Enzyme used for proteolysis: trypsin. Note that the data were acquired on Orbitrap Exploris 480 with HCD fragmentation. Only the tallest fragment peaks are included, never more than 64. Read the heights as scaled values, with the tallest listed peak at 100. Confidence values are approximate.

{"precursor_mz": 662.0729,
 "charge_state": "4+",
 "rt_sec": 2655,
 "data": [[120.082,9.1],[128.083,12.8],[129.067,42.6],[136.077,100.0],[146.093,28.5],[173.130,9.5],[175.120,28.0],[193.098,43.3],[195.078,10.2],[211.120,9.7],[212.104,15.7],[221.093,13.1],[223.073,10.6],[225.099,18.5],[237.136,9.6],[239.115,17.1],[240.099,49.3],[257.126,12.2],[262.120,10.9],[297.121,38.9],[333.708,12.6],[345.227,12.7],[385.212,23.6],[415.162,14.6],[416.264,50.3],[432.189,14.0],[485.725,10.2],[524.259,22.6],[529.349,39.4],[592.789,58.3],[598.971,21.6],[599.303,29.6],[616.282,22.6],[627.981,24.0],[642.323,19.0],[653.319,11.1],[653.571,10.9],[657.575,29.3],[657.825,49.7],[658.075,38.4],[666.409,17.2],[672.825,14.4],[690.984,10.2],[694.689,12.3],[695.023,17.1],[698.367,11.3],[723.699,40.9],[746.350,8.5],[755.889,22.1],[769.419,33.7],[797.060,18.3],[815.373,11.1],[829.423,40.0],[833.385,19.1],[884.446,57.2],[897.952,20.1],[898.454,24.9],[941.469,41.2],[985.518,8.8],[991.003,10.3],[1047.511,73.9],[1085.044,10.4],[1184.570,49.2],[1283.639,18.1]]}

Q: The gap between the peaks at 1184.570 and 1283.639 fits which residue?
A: The residue mass of valine (V) is 99.068, which matches the gap of 99.069.

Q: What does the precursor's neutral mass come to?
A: 2644.262 Da, from (m/z − 1.00728) × 4.

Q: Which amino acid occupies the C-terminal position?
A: That is arginine (R).

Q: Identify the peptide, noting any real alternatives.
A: QQGYSTVSHFNIVHYDCHLAAVR, probability 99%

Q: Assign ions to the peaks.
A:
ion	m/z
Imm-F	120.082
Imm-Y	136.077
y1+	175.120
GY-CO internal	193.098
GY internal	221.093
SH internal	225.099
VH internal	237.136
b2-H2O+	239.115
b2-NH3+	240.099
b2+	257.126
FN internal	262.120
b3-NH3+	297.121
y6++	333.708
y3+	345.227
y7++	385.212
y4+	416.264
b9-H2O++	485.725
y9++	524.259
y5+	529.349
y10++	592.789
y15+++	598.971
y15+++ isotope	599.303
b11-H2O++	616.282
y16+++	627.981
y11++	642.323
precursor-H2O++++	657.575
precursor-NH3++++	657.825
precursor-NH3++++ isotope	658.075
y6+	666.409
b12-H2O++	672.825
y18+++	694.689
y18+++ isotope	695.023
y19+++	723.699
b7-H2O+	746.350
y13++	755.889
y7+	769.419
y21+++	797.060
y14++	829.423
b8-H2O+	833.385
y8+	884.446
y15++	897.952
y15++ isotope	898.454
y16++	941.469
y17++	991.003
y9+	1047.511
y19++	1085.044
y10+	1184.570
y11+	1283.639

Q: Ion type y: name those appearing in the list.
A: y1, y3, y4, y5, y6, y7, y8, y9, y10, y11, y13, y14, y15, y16, y17, y18, y19 and y21.